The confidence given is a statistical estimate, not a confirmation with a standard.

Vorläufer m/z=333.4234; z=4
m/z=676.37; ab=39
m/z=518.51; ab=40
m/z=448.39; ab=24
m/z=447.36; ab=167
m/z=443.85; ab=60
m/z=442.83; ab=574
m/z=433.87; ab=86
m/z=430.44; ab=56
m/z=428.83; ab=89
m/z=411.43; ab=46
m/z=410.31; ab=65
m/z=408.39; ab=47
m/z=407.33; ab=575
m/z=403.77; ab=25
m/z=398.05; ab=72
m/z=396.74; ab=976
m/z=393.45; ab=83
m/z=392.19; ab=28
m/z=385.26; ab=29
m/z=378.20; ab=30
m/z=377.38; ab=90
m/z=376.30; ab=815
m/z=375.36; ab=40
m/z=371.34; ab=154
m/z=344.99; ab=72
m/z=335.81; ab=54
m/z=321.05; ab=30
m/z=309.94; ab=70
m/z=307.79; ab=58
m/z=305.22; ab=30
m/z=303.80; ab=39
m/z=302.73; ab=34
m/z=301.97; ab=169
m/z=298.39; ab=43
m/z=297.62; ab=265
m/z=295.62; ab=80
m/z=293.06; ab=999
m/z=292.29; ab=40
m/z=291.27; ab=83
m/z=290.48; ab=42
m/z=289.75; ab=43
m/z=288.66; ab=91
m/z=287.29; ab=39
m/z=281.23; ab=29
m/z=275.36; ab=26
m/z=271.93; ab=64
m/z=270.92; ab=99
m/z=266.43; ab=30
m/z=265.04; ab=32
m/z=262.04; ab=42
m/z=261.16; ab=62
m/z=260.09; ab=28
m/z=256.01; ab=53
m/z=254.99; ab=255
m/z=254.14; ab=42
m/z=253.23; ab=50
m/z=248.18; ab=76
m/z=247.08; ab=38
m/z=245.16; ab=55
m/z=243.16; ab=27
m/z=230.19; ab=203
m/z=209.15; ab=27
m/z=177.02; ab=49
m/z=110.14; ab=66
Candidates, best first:
1. (+42.01)-THEEHHAAK(+229.16): 0.99
PTMs: acetylation on the N-terminus and a TMT 6/10/11-plex tag on K9
Molecular formula: C54[13C]4H88N17[15N]O18
Calculated monoisotopic mass: 1329.6629 Da
Mass error: +1.2 ppm
Explained intensity: 46%
Cleavages seen: 6 of 8
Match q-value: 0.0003
Source protein: ATP-dependent 6-phosphofructokinase, muscle type (Pfkm, P47857)
Residues: 2-10
Taxon: Mus musculus
Neutral mass: 1329.664 Da
Order taken from the database: T1-H2, E4-H5
Identified fragments:
376.30 y1
447.36 y2
518.51 y3
281.23 b2
410.31 b3
676.37 b5
407.33 b6++
442.83 b7++
295.62 b7+++
433.87 b7-H2O++
396.74 y5++ or y8+++
110.14 imm H
377.38 y1 M+1
448.39 y2 M+1

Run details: Material from Mus musculus was analysed. The sample: strain: C57BL/6 background; material: tibialis anterior muscle; health: mixed: healthy and Duchenne muscular dystrophy models; time: 80 weeks of age; multiplexed genotypes: wild type, mdx, mdx52 (3 mice each). Proteins were subjected to digestion with trypsin. The peptide ions were fragmented by CID; the mass spectrometer was Q Exactive. MS2 resolution: low (0.5 m/z tolerance).